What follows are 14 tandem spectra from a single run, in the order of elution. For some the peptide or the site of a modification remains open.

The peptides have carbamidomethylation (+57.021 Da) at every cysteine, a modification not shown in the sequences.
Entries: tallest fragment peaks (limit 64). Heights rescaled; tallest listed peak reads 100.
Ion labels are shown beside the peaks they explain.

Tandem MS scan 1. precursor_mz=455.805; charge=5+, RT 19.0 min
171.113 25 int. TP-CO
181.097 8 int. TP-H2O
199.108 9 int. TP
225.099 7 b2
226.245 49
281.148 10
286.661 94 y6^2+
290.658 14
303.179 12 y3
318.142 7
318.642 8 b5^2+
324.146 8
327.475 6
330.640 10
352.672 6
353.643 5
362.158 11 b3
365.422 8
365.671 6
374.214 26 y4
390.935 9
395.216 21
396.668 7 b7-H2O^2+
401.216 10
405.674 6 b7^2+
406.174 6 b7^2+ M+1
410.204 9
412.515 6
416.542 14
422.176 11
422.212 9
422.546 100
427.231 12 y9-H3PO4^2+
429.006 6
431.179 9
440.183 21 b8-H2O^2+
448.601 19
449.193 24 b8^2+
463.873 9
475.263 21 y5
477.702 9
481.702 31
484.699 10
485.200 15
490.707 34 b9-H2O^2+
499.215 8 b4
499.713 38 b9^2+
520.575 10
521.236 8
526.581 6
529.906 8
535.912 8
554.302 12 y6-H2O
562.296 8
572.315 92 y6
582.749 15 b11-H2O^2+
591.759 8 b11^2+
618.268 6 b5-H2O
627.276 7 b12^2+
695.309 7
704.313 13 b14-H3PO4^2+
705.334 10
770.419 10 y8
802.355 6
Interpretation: HSHHHSSSTPSAAT[+79.9663]PTPTAGAR
ID confidence: 65%
Competing matches: HSHHHS[+79.9663]SSTPSAATPTPTAGAR, 10%; HSHHHSSST[+79.9663]PSAATPTPTAGAR, 5%; HSHHHSS[+79.9663]STPSAATPTPTAGAR, 5%

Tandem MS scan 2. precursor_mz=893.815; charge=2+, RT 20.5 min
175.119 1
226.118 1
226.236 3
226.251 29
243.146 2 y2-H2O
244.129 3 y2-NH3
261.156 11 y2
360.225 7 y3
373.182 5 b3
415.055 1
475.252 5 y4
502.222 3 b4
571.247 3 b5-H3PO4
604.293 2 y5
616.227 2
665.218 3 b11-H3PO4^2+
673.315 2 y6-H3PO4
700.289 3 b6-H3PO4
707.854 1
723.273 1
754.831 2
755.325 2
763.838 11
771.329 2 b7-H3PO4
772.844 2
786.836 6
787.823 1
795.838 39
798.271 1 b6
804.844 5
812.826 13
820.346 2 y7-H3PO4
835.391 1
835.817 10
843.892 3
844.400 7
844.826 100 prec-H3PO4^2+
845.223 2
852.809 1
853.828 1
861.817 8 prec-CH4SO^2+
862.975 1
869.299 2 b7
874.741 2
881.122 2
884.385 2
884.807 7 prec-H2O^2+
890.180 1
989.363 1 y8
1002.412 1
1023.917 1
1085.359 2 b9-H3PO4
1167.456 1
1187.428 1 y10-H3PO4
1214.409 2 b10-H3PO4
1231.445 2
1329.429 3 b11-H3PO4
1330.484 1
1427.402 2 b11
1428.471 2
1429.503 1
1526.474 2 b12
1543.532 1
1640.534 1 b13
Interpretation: RTDES[+79.9663]EAM[+15.9949]S[+79.9663]EDVNK
ID confidence: 99%
Competing matches: nothing close
Formula: C62H105N19O36P2S | Calculated monoisotopic mass: 1785.6166 Da | Share of listed intensity explained: 53% | Order not shown by the fragments: R1-D3, S5-E6, M8-S9

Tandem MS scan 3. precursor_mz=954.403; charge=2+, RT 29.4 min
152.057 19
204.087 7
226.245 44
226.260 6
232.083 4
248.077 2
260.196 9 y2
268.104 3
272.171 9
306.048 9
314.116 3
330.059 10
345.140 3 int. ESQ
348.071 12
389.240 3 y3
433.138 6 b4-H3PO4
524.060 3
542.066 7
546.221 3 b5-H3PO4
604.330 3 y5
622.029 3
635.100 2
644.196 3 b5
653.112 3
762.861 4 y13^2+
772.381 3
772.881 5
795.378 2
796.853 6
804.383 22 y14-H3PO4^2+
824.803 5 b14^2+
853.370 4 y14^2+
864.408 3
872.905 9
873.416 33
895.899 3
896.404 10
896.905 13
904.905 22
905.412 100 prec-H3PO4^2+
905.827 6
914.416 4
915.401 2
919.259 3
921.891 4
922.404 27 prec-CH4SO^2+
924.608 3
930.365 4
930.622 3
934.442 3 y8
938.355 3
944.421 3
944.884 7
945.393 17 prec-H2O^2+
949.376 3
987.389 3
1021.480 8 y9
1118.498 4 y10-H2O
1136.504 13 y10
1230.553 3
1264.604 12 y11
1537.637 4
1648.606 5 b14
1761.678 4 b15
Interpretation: SDT[+79.9663]M[+15.9949]IKDSSNESQEIK
ID confidence: 95%
Competing matches: nothing close
Formula: C72H123N20O36PS | Calculated monoisotopic mass: 1906.7867 Da | Share of listed intensity explained: 45% | Source protein: Patatin-like protein 1 (PLP1, O23179) | Order not shown by the fragments: S1-D2, M4-I5, S9-E11, S12-Q13

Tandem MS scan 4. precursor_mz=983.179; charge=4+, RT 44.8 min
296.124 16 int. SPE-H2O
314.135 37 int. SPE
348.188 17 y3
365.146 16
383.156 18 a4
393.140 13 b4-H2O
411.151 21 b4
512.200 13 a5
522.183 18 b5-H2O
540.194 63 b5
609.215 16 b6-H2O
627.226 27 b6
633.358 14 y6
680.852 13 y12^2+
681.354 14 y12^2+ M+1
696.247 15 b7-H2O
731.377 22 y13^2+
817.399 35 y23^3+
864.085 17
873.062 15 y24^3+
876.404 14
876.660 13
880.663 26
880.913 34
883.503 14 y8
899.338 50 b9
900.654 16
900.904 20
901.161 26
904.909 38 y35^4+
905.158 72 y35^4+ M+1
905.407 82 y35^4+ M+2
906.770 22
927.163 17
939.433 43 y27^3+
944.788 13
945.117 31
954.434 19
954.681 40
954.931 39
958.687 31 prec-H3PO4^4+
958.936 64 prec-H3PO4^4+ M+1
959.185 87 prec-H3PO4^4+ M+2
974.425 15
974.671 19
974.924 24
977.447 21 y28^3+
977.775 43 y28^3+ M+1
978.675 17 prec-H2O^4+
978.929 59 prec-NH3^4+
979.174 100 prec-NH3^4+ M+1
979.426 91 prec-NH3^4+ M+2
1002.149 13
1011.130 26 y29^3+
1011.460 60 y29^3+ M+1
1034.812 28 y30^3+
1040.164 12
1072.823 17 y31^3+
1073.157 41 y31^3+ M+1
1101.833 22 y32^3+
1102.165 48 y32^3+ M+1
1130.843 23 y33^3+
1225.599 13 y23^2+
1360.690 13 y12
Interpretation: [-17.0265]-QDSPESSNATNGAAS[+79.9663]PHASAHSATETPNHEHLSVVNSK
ID confidence: 60%
Competing matches: [-17.0265]-QDSPESSNAT[+79.9663]NGAASPHASAHSATETPNHEHLSVVNSK, 10%; [-17.0265]-QDSPESSNATNGAASPHASAHS[+79.9663]ATETPNHEHLSVVNSK, 5%; [-17.0265]-QDSPESSNATNGAASPHAS[+79.9663]AHSATETPNHEHLSVVNSK, 5%

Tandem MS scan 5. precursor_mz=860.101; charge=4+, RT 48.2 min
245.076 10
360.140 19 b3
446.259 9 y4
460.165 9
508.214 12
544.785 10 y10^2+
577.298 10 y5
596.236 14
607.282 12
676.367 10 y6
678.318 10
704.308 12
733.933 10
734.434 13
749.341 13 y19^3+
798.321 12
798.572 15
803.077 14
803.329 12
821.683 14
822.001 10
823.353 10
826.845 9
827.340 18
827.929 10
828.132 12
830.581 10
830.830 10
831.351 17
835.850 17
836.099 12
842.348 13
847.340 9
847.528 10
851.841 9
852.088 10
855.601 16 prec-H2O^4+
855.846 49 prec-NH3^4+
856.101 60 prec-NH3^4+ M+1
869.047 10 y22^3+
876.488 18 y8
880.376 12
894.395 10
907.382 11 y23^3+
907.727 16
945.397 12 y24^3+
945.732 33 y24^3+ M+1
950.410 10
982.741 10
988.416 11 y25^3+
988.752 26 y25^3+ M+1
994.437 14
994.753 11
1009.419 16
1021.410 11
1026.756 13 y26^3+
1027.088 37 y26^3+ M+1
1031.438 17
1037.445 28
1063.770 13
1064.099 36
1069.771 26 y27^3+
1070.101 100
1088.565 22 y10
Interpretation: TEEDENDDEDHEHKDDKTS[+79.9663]PDSIVMVEAK
ID confidence: 75%
Competing matches: TEEDENDDEDHEHKDDKT[+79.9663]SPDSIVMVEAK, 10%

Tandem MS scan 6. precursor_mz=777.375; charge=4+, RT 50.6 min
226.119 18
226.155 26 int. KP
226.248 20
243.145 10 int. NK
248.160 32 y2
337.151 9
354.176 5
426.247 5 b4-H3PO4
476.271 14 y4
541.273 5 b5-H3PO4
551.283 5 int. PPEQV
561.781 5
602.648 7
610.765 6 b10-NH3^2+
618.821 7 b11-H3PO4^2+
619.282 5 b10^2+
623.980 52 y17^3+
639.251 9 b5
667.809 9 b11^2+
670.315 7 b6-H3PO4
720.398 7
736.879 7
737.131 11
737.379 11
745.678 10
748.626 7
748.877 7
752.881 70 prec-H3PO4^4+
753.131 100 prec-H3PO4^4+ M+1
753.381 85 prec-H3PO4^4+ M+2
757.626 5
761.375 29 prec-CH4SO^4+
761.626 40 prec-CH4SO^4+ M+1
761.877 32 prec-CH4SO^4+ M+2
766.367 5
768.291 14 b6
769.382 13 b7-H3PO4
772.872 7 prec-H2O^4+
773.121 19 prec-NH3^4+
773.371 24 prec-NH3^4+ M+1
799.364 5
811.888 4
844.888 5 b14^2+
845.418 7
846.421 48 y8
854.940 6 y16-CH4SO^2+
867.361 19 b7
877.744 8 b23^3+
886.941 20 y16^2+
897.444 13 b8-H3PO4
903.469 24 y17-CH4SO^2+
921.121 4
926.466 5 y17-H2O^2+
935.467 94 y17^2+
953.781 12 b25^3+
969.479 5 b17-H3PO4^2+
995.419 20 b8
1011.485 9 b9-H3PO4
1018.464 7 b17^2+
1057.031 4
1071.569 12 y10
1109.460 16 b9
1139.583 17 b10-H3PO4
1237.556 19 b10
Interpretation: SRLS[+79.9663]DEVQNKPPEQVTM[+15.9949]PKPGTDVETK
ID confidence: 70%
Competing matches: S[+79.9663]RLSDEVQNKPPEQVTM[+15.9949]PKPGTDVETK, 25%

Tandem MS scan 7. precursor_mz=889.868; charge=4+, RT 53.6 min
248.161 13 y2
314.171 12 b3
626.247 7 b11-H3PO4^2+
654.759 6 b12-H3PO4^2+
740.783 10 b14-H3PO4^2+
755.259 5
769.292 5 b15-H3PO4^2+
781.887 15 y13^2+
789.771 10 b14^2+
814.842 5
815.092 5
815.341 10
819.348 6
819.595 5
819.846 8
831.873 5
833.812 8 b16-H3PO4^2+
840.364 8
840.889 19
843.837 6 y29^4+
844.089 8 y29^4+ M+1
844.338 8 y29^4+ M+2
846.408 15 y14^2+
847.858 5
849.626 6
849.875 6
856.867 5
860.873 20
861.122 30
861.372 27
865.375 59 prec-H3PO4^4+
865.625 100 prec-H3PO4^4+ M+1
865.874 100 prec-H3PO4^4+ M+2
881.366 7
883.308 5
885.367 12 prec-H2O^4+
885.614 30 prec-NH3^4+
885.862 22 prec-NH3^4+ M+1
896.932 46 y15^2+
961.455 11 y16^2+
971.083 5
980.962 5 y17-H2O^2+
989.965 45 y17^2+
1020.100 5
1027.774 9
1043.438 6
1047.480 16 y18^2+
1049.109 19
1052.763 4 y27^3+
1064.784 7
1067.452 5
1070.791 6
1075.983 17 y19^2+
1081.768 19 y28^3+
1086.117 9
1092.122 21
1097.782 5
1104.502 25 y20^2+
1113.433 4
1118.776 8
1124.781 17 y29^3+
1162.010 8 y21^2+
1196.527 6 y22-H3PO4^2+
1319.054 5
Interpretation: ALESM[+15.9949]M[+15.9949]KDES[+79.9663]DGGDGETESQRLDEEEQTVTK
ID confidence: 80%
Competing matches: ALES[+79.9663]M[+15.9949]M[+15.9949]KDESDGGDGETESQRLDEEEQTVTK, 10%

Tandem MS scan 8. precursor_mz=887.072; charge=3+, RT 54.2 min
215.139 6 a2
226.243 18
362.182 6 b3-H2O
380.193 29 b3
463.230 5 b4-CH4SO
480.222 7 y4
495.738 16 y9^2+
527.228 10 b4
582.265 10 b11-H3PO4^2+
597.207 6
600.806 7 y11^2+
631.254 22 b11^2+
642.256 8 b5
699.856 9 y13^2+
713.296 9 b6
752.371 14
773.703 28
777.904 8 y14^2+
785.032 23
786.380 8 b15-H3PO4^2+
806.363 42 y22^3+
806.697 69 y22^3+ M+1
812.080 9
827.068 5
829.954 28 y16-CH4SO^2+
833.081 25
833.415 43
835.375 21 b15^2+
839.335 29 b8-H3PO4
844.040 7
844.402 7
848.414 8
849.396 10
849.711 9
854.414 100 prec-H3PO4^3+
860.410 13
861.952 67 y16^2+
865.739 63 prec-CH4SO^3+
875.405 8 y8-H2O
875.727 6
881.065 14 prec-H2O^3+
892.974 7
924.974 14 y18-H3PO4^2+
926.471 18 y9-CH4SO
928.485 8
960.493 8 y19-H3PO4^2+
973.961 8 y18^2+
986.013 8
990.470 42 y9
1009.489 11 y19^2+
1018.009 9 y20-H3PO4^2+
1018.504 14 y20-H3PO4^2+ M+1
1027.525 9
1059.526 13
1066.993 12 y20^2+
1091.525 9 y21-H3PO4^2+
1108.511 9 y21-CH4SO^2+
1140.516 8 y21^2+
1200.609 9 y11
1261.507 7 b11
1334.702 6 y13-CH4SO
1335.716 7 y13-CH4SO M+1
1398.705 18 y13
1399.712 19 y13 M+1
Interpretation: IEHM[+15.9949]DAGS[+79.9663]PARPTPIPNGIEAM[+15.9949]SR
ID confidence: 90%
Competing matches: nothing close
Formula: C107H176N33O40PS2 | Calculated monoisotopic mass: 2658.1931 Da | Share of listed intensity explained: 75% | Order not shown by the fragments: I1-E2, G7-S8, P9-A10, P12-T13, P14-I15, P16-E20, A21-R24

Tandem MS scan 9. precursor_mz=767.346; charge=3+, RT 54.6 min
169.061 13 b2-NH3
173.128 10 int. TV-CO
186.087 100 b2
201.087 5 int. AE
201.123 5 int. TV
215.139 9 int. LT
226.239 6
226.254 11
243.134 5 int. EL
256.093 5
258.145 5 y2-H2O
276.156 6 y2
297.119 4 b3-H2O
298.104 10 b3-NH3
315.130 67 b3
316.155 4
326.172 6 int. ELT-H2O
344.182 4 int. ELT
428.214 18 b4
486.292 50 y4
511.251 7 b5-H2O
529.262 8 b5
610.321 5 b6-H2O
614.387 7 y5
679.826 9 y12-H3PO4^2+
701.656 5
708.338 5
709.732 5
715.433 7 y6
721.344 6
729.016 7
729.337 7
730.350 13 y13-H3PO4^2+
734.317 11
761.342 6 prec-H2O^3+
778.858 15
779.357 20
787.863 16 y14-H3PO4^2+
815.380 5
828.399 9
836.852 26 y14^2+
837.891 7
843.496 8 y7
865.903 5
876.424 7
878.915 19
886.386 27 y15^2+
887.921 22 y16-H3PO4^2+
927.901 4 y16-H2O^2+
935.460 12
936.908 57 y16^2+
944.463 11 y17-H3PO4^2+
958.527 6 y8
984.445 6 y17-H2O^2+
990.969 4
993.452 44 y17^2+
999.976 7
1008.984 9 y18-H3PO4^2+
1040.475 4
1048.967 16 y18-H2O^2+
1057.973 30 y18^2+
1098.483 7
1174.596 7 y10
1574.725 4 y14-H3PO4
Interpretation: NAELTVDTS[+79.9663]DSEDQTKPLEK
ID confidence: 90%
Competing matches: NAELTVDT[+79.9663]SDSEDQTKPLEK, 5%
Formula: C91H151N24O43P | Calculated monoisotopic mass: 2299.0104 Da | Share of listed intensity explained: 78% | Order not shown by the fragments: N1-A2, D7-D10, S11-E12, P17-L18, E19-K20

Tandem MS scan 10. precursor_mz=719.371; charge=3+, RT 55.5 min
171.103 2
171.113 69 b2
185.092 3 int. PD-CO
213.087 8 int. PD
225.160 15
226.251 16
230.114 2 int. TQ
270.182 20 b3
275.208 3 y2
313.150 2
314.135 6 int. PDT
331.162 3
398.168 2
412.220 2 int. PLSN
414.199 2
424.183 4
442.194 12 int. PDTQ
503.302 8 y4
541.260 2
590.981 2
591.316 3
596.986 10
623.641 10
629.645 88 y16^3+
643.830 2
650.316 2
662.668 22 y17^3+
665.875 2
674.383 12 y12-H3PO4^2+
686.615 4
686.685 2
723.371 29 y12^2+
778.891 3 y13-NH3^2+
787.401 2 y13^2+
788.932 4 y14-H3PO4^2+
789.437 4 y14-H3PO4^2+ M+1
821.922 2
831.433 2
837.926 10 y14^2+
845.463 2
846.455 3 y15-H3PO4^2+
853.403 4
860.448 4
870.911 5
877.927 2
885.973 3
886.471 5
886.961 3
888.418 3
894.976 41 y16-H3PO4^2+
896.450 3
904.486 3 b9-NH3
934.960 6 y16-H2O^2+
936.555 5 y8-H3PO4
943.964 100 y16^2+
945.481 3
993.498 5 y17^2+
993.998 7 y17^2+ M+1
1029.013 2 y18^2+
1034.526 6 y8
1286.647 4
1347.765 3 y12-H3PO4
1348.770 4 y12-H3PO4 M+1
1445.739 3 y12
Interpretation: VAVPDTQPLSNPPRT[+79.9663]PMKK
ID confidence: 98%
Competing matches: nothing close
Formula: C91H155N26O30PS | Calculated monoisotopic mass: 2155.0861 Da | Share of listed intensity explained: 79% | Source protein: Protein KINESIN LIGHT CHAIN-RELATED 1 (KLCR1, O81629) | Order not shown by the fragments: P4-D5, P8-N11, P12-T15, P16-M17

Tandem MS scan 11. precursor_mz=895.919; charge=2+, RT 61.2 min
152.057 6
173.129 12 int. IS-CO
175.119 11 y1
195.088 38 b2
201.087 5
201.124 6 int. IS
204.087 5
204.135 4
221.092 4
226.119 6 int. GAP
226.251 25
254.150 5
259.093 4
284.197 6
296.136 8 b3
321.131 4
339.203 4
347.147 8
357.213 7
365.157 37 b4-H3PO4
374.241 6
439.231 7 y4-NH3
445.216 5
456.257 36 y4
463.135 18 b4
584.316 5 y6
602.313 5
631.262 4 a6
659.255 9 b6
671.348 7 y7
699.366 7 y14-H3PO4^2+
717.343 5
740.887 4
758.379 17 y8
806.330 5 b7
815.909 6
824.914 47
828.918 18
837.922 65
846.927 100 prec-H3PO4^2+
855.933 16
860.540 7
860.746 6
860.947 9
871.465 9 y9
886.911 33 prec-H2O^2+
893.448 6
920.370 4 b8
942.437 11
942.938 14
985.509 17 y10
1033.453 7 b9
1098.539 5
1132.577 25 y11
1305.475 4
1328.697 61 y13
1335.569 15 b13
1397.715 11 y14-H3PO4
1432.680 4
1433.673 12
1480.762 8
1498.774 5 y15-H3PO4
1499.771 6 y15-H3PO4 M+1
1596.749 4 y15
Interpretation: HGTS[+79.9663]PVFNISSGAPPSR
ID confidence: 99%
Competing matches: nothing close
Formula: C74H116N23O27P | Calculated monoisotopic mass: 1789.8149 Da | Share of listed intensity explained: 60% | Order not shown by the fragments: H1-G2, P5-V6, G12-A13, P14-S16

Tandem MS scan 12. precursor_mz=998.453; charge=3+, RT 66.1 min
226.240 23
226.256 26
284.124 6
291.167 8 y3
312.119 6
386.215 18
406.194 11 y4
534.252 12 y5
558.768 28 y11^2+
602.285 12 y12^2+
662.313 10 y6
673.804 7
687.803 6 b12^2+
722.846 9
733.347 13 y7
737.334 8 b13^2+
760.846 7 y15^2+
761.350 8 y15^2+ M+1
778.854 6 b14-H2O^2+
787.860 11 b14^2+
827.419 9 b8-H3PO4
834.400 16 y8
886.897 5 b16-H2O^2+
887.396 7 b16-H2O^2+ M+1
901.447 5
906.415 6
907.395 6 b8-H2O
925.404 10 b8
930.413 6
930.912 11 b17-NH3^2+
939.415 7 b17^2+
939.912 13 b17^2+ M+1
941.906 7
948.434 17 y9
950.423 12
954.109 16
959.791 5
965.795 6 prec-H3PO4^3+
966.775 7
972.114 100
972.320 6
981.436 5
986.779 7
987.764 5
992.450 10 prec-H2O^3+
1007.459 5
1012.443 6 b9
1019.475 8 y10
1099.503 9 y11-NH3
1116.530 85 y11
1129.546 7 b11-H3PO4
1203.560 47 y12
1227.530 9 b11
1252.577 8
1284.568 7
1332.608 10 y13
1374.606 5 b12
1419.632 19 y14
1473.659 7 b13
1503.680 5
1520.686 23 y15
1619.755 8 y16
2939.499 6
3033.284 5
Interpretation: LSKS[+79.9663]DNSLSSQFVTSESPANTAQQDSGK
ID confidence: 50%
Competing matches: LS[+79.9663]KSDNSLSSQFVTSESPANTAQQDSGK, 40%; LSKSDNS[+79.9663]LSSQFVTSESPANTAQQDSGK, 5%

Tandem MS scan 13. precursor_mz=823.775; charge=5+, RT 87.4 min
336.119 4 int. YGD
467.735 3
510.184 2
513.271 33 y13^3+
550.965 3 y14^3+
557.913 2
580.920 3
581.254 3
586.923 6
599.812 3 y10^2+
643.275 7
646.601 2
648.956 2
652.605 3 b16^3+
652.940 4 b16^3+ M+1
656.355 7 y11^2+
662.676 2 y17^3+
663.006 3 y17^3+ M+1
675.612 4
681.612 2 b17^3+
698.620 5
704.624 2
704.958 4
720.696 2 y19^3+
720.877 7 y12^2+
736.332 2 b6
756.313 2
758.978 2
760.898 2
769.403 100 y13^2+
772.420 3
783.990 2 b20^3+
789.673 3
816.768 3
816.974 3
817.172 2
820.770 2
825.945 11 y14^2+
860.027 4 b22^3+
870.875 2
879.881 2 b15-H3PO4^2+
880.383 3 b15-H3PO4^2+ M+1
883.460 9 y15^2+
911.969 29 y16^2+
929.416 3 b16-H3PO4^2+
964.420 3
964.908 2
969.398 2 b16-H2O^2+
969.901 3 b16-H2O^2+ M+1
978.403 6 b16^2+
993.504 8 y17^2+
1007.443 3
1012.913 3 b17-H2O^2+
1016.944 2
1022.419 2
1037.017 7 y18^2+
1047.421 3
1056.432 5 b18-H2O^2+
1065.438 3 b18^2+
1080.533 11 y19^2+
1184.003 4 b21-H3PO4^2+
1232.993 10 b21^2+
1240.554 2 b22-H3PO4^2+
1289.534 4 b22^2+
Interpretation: FPSM[+15.9949]EKPQFDHQNS[+79.9663]SVSSYGDLPELQRPETSPLDR
ID confidence: 50%
Competing matches: FPSM[+15.9949]EKPQFDHQNSS[+79.9663]VSSYGDLPELQRPETSPLDR, 30%; FPS[+79.9663]M[+15.9949]EKPQFDHQNSSVSSYGDLPELQRPETSPLDR, 5%

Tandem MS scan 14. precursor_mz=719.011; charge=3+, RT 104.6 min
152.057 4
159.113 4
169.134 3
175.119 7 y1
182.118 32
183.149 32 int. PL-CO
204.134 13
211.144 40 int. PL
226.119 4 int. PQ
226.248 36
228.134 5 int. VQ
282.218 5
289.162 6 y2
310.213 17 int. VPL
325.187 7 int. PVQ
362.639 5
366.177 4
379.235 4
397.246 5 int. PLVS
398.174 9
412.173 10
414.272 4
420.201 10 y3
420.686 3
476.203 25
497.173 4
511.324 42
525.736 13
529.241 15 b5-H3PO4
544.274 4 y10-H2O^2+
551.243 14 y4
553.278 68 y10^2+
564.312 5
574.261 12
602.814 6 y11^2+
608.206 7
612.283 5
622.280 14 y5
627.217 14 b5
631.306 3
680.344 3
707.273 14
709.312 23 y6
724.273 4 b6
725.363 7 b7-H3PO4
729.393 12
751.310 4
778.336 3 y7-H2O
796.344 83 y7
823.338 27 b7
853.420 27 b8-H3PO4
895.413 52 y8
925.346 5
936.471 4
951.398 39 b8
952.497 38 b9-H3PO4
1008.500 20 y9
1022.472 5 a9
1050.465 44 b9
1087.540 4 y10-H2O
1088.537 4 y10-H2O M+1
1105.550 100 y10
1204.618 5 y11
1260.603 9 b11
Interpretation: YPQS[+79.9663]APVQVPLVSSAMMNR
ID confidence: 98%
Competing matches: nothing close
Formula: C90H148N25O30PS2 | Calculated monoisotopic mass: 2154.0003 Da | Share of listed intensity explained: 72% | Order not shown by the fragments: Y1-A5

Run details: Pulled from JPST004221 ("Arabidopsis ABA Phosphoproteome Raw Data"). Sample origin: Arabidopsis thaliana. Recorded for this sample: strain: Col-0; genotype: wild type; material: shoot; treatment: abscisic acid (ABA); dose: 50 µM; time: 90 min; extract: phosphopeptide enrichment (HAMMOC). Protease used: trypsin. Peptides were fragmented with HCD and the spectra were recorded on Q Exactive.